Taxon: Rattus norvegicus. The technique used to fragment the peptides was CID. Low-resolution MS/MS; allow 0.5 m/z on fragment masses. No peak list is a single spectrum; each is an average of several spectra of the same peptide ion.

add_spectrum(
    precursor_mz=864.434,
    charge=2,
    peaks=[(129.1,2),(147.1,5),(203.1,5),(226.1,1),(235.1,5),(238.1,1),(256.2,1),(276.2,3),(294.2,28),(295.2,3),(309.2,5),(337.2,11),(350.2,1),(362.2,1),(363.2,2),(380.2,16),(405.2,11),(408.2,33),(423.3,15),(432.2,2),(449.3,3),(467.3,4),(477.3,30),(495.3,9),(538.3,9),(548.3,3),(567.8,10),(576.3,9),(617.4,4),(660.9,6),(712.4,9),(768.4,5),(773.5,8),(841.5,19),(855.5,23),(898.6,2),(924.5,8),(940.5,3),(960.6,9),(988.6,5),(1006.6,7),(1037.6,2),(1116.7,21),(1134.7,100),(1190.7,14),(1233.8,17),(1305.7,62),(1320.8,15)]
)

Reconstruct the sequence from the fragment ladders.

Precursor record: m/z 864.434 | charge 2+ | neutral mass 1726.853 Da.

y ladder, read from the C-terminal end, beginning with water plus a proton (19.018):
y1 147.1: +128.1 = K/Q
y2 294.2: +147.1 = F
y3 423.3: +129.1 = E
y4 538.3: +115.0 = D
y6 768.4: +230.1 = perhaps D + D, or E + T, or M + V (order unknown)
y7 924.5: +156.1 = R
y8 1037.6: +113.1 = L/I
y9 1134.7: +97.1 = P
y10 1233.8: +99.1 = V
y11 1320.8: +87.0 = S
Step from the final y ion to the whole peptide (MH+): 407.1 = residues not identified by this step

b ladder, starting at 1.007 for a proton, read from the N-terminus:
b ion 337.2: +336.2 = residues not identified by this step
b ion 408.2: +71.0 = A
b ion 495.3: +87.1 = S
b ion 960.6: +465.3 = residues not identified by this step
b ion 1190.7: +230.1 = perhaps D + D, or E + T, or M + V (order unknown)
b ion 1305.7: +115.0 = D
Last b -> MH+ - H2O (whole peptide): 404.2 = residues not identified by this step

What the steps support is [336.2 Da]ASVPLR[230.1 Da]DEF(K/Q); they leave the rest open. Each L may be isoleucine.

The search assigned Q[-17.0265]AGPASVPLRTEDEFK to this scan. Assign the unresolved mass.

336.2: Q[-17.0265]AGP, 336.143 by calculation
230.1: TE, 230.090 by calculation
Total: 1726.853 Da calculated, 1726.853 Da from the precursor.

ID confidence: very high, 99%
Annotation: [(147.1, "y1"), (294.2, "y2"), (423.3, "y3"), (538.3, "y4"), (768.4, "y6"), (924.5, "y7"), (1037.6, "y8"), (1134.7, "y9"), (567.8, "y9++"), (1233.8, "y10"), (617.4, "y10++"), (1320.8, "y11"), (660.9, "y11++"), (773.5, "y14++"), (337.2, "b4"), (408.2, "b5"), (495.3, "b6"), (960.6, "b10"), (1190.7, "b12"), (1305.7, "b13"), (129.1, "y1-H2O"), (276.2, "y2-H2O"), (405.2, "y3-H2O"), (1116.7, "y9-H2O"), (477.3, "b6-H2O"), (576.3, "b7-H2O"), (309.2, "a4"), (380.2, "a5"), (467.3, "a6"), (855.5, "p-H2O++")]